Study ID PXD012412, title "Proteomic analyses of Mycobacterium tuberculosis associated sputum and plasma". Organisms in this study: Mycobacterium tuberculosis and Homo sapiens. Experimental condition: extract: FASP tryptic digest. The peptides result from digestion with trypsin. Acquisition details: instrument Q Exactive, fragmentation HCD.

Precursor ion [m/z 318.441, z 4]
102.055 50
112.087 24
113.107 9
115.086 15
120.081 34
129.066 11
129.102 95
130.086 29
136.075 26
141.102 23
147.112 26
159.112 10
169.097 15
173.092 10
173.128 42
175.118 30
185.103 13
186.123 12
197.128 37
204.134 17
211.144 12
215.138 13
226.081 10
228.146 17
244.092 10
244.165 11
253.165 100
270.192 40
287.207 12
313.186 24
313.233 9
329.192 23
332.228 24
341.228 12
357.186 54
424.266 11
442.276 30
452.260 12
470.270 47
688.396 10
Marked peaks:
102.06  Imm-E
112.09  Imm-R-NH3
129.10  y1-H2O
130.09  y1-NH3
147.11  y1
253.17  b2-NH3
270.19  b2
313.23  a3
332.23  y2
341.23  b3
357.19  int. RAE
442.28  a4
452.26  b4-H2O
470.27  b4
688.40  y5
Leading candidate: LRAEIENIK(cam)K
Reliability: leaning